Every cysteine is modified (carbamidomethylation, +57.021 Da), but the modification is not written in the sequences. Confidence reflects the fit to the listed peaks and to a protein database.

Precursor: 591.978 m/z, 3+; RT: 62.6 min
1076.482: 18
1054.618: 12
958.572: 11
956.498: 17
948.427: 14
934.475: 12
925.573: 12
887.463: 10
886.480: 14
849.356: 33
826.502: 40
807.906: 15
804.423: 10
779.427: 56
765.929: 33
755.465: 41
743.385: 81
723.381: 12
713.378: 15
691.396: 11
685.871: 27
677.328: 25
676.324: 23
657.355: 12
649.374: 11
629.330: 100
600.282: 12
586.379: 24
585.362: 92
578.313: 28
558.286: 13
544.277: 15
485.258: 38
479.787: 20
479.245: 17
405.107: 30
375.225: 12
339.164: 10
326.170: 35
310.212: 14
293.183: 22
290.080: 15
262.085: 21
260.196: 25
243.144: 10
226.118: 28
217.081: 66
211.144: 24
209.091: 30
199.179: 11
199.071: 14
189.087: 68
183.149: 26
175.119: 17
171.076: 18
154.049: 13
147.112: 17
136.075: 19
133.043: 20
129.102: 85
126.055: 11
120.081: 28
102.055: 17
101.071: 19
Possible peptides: {"SESSSNKEVAGLPIDLK": "confident, 99%"}
Formula: C75H128N20O29; Monoisotopic mass: 1772.9156 Da; Intensity explained: 42%; Bond coverage: 10 of 16; Measured neutral mass: 1772.912 Da
Interpreted peaks:
102.055 imm E
129.102 y1-H2O
147.112 y1
189.087 a2
199.071 b2-H2O
217.081 b2
260.196 y2
293.183 y5++
326.170 internal PID
375.225 y3
585.362 y5
755.465 y7
779.427 y15++
826.502 y8
849.356 b8
887.463 p++
925.573 y9
948.427 b9
1054.618 y10
1076.482 b11

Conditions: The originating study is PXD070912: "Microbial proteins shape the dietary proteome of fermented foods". Digestion: trypsin. Peptides were fragmented with HCD and the spectra were recorded on Orbitrap Exploris 480.